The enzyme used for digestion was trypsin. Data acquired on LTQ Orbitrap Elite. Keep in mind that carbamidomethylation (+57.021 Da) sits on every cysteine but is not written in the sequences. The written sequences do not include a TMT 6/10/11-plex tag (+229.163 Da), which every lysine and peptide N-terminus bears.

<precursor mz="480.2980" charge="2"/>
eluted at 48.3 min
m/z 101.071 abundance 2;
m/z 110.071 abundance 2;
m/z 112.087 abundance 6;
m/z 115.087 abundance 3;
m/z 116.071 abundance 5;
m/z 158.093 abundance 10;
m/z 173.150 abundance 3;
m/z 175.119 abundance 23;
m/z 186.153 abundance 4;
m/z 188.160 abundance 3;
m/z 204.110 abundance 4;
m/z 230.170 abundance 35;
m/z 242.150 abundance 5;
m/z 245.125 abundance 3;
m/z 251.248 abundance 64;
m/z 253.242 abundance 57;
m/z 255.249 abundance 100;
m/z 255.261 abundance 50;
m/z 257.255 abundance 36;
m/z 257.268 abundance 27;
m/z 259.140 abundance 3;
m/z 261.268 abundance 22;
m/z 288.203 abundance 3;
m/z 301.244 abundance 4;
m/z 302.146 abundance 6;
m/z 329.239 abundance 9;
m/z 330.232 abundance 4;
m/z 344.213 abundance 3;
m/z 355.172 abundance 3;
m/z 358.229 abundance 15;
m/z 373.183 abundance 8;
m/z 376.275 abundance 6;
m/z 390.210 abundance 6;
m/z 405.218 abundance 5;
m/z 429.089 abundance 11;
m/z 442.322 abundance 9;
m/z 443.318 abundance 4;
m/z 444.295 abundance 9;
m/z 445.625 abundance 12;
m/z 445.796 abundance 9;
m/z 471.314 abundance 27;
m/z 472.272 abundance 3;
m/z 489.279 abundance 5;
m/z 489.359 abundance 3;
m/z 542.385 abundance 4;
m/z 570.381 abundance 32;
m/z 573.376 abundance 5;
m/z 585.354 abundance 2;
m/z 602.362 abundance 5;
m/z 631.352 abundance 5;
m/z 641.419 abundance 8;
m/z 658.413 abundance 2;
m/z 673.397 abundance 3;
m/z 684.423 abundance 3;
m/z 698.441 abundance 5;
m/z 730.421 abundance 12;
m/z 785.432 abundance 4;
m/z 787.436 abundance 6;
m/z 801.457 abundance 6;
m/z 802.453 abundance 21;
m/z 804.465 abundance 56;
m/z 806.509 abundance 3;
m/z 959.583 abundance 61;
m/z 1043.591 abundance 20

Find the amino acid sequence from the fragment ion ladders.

The precursor sits at m/z 480.2980 with charge 2+, so the neutral mass is 958.581 Da.

The y ladder begins at 19.018 (water plus a proton) and is read from the C-terminus:
y1 175.119: +156.101 = R
y ion 390.210: +215.091 = tentatively N + T, or Q + S, order unknown
y ion 489.279: +99.069 = V
y ion 602.362: +113.083 = L/I
y ion 673.397: +71.035 = A
MH+ exceeds the last y ion by 286.19, corresponding to G with the terminal +229.16

b series (read from the N-terminus; start 1.007, a proton):
b ion 358.229: +357.222 = tentatively Q, or A + G, after taking off the terminal +229.16, order unknown
b ion 471.314: +113.085 = L/I
b ion 570.381: +99.067 = V
b ion 641.419: +71.038 = A
b ion 698.441: +57.022 = G
Spacing between the final b ion and MH+ minus water: 243.14 = tentatively R + S, order unknown

The complement of y 175.119 lies 87.04 from b 698.441: S

Spectrum assigned to GAIVAGSR (calc. 958.576 Da). Note that the steps do not separate L from I.

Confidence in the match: confident
Identified fragments:
  175.12 y1
  390.21 y4
  489.28 y5
  602.36 y6
  673.40 y7
  358.23 b2
  471.31 b3
  570.38 b4
  641.42 b5
  698.44 b6
  158.09 y1-NH3
  245.13 y2-NH3
  302.15 y3-NH3
  373.18 y4-NH3
  330.23 a2
  443.32 a3
  542.39 a4
  959.58 precursor
  112.09 immonium R-NH3
  230.17 intact tag